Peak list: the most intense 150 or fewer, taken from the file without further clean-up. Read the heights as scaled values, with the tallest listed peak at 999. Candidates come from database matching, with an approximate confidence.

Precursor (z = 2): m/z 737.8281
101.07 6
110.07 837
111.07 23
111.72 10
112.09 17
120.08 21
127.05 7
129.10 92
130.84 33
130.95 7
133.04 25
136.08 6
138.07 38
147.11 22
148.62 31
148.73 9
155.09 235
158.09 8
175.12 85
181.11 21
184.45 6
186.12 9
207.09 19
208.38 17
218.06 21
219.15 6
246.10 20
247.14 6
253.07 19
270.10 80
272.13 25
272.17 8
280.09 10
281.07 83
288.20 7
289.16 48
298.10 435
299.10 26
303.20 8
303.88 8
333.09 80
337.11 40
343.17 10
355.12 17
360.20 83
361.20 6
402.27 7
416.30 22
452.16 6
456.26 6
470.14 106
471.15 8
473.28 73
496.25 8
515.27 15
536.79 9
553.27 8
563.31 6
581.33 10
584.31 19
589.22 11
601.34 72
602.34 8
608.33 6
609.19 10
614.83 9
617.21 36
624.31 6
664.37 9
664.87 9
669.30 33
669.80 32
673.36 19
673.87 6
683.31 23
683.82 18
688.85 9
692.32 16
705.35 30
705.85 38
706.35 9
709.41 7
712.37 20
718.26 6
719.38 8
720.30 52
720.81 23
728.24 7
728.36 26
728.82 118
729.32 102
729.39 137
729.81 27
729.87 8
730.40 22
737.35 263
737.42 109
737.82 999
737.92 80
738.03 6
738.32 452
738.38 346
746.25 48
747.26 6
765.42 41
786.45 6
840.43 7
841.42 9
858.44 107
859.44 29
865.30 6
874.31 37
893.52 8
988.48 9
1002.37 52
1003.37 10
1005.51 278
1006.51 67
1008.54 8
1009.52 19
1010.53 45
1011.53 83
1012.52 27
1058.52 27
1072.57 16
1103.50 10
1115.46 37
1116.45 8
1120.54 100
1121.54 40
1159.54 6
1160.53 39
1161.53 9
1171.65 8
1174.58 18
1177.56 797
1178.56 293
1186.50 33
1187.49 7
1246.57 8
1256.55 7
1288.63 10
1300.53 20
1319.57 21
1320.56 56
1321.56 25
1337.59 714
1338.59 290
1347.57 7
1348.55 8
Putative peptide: HC(+57.02)GDFEQQLANR
Confidence in the match: almost certain
Next best: n/a
Formula: C60H91N21O21S; Calculated monoisotopic mass: 1473.6419 Da; Bond coverage: 11 of 11; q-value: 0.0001; From protein: Conserved oligomeric Golgi complex subunit 7 (COG7, P83436); Location: 481-492; Organism: Homo sapiens; Neutral mass: 1473.642 Da; Residues whose order the peaks leave open: none
Fragment matches: 737.82 parent++ | 110.07 imm H | 1177.56 y10 | 1337.59 y11 | 738.32 parent++ isotope | 298.10 b2 | 1178.56 y10 isotope | 1338.59 y11 isotope | 1005.51 y8 | 729.39 y6 | 728.82 parent-H2O++ | 858.44 y7 | 470.14 b4 | 729.32 parent-H2O++ isotope | 1120.54 y9 | 175.12 y1 | 360.20 y3 | 270.10 a2 | 333.09 internal-C(+57.02)GD | 473.28 y4 | 601.34 y5 | 1006.51 y8 isotope | 1320.56 y11-NH3 | 1002.37 b8 | 746.25 b6 | 289.16 y2 | 337.11 b3-H2O | 1121.54 y9 isotope | 1160.53 y10-NH3 | 1115.46 b9 | 874.31 b7 | 617.21 b5 | 1186.50 b10 | 669.30 y11++ | 669.80 y11++ isotope | 859.44 y7 isotope | 729.81 parent-H2O++ 2nd isotope | 299.10 b2 isotope | 1321.56 y11-NH3 isotope | 272.13 y2-NH3 | 133.04 imm C(cam) | 111.07 imm H isotope | 730.40 y6 isotope | 218.06 internal-C(+57.02)G | 120.08 imm F | 1319.57 y11-H2O | 1300.53 b11 | 712.37 y6-NH3 | 584.31 y5-NH3 | 112.09 imm R-NH3 | 355.12 b3 | 589.22 a5 | 343.17 y3-NH3 | 1103.50 y9-NH3 | 1003.37 b8 isotope | 280.09 b2-H2O | 841.42 y7-NH3 | 1161.53 y10-NH3 isotope | 988.48 y8-NH3 | 471.15 b4 isotope | 602.34 y5 isotope | 158.09 y1-NH3 | 840.43 y7-H2O | 1187.49 b10 isotope | 728.24 b6-H2O | 718.26 a6 | 1159.54 y10-H2O | 747.26 b6 isotope | 361.20 y3 isotope | 456.26 y4-NH3 | 101.07 imm Q

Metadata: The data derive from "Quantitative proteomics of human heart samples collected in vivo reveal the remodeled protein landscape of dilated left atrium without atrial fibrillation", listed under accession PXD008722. The sample comes from Homo sapiens. The sample: material: right atrium biopsy; clinical group: mitral valve regurgitation; fraction: 7. Enzyme used for proteolysis: trypsin. Instrument: Q Exactive, HCD.